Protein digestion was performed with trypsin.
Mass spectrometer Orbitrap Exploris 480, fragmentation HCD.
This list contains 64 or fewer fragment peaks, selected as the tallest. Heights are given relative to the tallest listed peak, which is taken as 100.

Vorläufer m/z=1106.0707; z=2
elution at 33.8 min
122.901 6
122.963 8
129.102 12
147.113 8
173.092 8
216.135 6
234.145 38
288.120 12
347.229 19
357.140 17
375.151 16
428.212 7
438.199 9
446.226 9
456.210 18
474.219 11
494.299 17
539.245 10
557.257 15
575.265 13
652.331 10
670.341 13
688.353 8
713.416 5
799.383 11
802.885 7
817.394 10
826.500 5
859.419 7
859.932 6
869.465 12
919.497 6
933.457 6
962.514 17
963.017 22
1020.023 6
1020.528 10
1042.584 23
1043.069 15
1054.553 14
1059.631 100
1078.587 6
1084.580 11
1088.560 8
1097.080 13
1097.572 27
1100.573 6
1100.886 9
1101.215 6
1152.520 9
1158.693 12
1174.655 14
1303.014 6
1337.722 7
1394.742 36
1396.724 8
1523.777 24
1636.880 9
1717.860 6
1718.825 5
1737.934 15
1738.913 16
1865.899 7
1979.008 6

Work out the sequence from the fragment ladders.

The precursor at m/z 1106.0707, charge 2+, has a neutral mass of 2210.127 Da.

y ladder (C-terminus first), start = water + proton (19.018):
y1 147.113: +128.095 = K
y2 234.145: +87.032 = S
y3 347.229: +113.084 = L/I
y4 494.299: +147.070 = F
y? 1059.631: +565.332 = a gap, not read here
y? 1174.655: +115.024 = D
y? 1337.722: +163.067 = Y
y? 1394.742: +57.020 = G
y? 1523.777: +129.035 = E
y? 1636.880: +113.103 = L/I
y? 1737.934: +101.054 = T
Subtracting the last y ion from MH+: 473.20 = a gap, not read here

b-ion ladder, read starting at the N-terminus, from a single proton (1.007):
b2 173.092: +172.085 = a gap that could be A + T
b3 288.120: +115.028 = D
b4 375.151: +87.031 = S
b5 474.219: +99.068 = V
b6 575.265: +101.046 = T
b7 688.353: +113.088 = L/I
b8 817.394: +129.041 = E
b? 1152.520: +335.126 = a gap, not read here
b? 1717.860: +565.340 = a gap, not read here

Putting the steps together: <gap 172.085>DSVTLEGYD<gap 565.340>FLSK. This is not a full sequence. Read L as L or I.

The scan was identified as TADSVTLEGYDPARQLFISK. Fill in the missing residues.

TA weighs 172.085, for the gap of 172.085.
PARQL weighs 565.334, for the gap of 565.340.
Total: 2210.122 Da calculated, 2210.127 Da from the precursor.

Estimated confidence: firm, 99%
Marked peaks: y1-H2O = 129.10 | y1 = 147.11 | b2 = 173.09 | y2-H2O = 216.14 | y2 = 234.15 | b3 = 288.12 | y3 = 347.23 | b4-H2O = 357.14 | b4 = 375.15 | a5 = 446.23 | b5-H2O = 456.21 | b5 = 474.22 | y4 = 494.30 | b6-H2O = 557.26 | b6 = 575.27 | b7-H2O = 670.34 | b7 = 688.35 | b8-H2O = 799.38 | b15 2+ = 802.89 | b8 = 817.39 | b16 2+ = 859.42 | y15 2+ = 869.47 | y17 2+ = 962.51 | y17 2+ iso1 = 963.02 | y18 2+ = 1020.02 | y18 2+ iso1 = 1020.53 | y9 = 1059.63 | prec-H2O 2+ = 1097.08 | prec-NH3 2+ = 1097.57 | b11 = 1152.52 | y10 = 1174.66 | y11 = 1337.72 | y12 = 1394.74 | y13 = 1523.78 | y14 = 1636.88 | b16 = 1717.86 | y15 = 1737.93